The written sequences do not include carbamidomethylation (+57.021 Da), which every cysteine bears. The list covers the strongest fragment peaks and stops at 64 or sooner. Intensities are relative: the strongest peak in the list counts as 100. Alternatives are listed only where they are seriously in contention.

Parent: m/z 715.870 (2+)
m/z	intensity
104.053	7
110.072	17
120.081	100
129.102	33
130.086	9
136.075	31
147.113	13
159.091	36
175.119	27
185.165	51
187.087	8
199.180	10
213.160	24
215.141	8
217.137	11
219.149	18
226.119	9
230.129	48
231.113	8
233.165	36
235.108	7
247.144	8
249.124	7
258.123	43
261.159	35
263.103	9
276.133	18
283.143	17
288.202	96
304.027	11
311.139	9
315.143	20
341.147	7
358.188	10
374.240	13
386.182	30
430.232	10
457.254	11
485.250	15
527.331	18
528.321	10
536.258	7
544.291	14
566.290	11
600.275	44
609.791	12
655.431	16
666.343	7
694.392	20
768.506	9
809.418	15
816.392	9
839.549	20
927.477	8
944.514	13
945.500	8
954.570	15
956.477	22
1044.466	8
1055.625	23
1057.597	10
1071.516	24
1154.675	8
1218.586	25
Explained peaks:
mz,ion
175.119,y1
288.202,y2
566.290,y4
694.392,y5
809.418,y6
956.477,y7
1071.516,y8
536.258,y8++
1218.586,y9
609.791,y9++
666.343,y10++
213.160,b2
457.254,b4-H2O
185.165,a2
120.081,imm. F
136.075,imm. Y
Leading candidate: VLFDFDKYDIR
Reliability: 99%
Chemical formula: C68H99N15O19
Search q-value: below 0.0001
Protein match: Peptidoglycan-associated lipoprotein (HCBAA847_1320, A0AAI8MMZ9)
Protein positions: 53-63
Species: Helicobacter cinaedi
Order not fixed by the main ion series: Y8-D9

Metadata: The sample derives from Helicobacter cinaedi CCUG 18818 = ATCC BAA-847. The sample: strain: ATCC BAA-847. Peptides were produced with trypsin as the protease. Mass spectrometer used: Q Exactive HF.